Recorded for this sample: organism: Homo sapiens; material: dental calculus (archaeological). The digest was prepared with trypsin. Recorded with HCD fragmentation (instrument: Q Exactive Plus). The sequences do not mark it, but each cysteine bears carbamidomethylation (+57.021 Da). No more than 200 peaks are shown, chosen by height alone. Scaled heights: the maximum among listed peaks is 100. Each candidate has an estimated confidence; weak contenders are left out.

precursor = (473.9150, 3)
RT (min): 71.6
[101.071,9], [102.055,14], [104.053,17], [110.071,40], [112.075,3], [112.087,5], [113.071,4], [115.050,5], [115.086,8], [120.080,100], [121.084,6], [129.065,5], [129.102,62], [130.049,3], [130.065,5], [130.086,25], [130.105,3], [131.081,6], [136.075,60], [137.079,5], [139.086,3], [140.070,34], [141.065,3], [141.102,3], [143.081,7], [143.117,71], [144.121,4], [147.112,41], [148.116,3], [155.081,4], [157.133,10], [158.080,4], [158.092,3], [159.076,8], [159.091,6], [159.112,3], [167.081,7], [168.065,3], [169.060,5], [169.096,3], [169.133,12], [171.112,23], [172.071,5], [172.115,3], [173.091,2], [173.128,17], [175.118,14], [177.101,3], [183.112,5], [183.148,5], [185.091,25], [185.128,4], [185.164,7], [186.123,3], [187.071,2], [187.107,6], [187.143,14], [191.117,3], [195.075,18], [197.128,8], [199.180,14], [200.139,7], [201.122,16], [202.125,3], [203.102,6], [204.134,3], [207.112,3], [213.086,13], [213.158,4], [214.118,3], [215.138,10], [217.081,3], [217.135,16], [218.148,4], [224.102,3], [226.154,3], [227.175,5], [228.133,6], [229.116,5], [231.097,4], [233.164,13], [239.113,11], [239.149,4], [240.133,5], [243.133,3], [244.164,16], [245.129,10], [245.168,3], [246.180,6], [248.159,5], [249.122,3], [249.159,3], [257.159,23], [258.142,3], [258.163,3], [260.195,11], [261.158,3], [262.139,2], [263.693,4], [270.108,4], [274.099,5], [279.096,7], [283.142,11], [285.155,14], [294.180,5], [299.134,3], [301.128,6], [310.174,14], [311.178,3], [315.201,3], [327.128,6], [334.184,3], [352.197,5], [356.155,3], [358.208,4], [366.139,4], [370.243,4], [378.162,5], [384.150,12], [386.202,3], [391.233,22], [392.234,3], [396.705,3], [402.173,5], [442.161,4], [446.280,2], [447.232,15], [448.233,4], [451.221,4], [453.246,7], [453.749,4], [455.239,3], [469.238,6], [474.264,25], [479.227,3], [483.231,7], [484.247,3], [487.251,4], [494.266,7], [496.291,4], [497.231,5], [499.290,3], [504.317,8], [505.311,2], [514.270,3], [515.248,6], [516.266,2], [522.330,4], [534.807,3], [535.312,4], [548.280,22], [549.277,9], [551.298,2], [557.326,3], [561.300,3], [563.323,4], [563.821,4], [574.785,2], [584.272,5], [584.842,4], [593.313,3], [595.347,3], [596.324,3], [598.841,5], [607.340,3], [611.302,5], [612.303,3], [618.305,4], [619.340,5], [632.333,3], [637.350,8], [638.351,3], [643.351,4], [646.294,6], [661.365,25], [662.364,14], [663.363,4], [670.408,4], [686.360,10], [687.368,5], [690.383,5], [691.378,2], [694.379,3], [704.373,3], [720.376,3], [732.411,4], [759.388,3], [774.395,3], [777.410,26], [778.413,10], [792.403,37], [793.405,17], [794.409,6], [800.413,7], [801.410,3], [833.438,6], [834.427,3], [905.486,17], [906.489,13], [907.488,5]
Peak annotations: 102.055 -> a1, 104.053 -> immonium M, 110.071 -> immonium H, 129.102 -> y1-18, 130.086 -> y1-17, 136.075 -> immonium Y, 137.079 -> immonium Y iso1, 147.112 -> y1, 148.116 -> y1 iso1, 172.071 -> int. GGG, 203.102 -> a2, 213.086 -> b2-18, 228.133 -> int. GGI, 231.097 -> b2, 270.108 -> b3-18, 285.155 -> int. GGGI, 310.174 -> y2, 311.178 -> y2 iso1, 327.128 -> b4-18, 334.184 -> int. ITH-18, 352.197 -> int. ITH, 384.150 -> b5-18, 396.705 -> y6^2, 402.173 -> int. THY, 447.232 -> y3, 448.233 -> y3 iso1, 453.246 -> y7^2, 453.749 -> y7^2 iso1, 487.251 -> a6, 497.231 -> b6-18, 515.248 -> b6, 548.280 -> y4, 643.351 -> y5-18, 661.365 -> y5, 662.364 -> y5 iso1, 663.363 -> y5 iso2, 774.395 -> y6-18, 792.403 -> y6, 793.405 -> y6 iso1, 794.409 -> y6 iso2, 905.486 -> y7, 906.489 -> y7 iso1, 907.488 -> y7 iso2
Proposed sequence: ETGGGIIMITHYK
Probability: 99%
PTMs: none; Molecular formula: C63H102N16O19S; Precursor error: +0.3 ppm; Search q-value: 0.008; Stretches of unproven order: E1-T2, G3-I6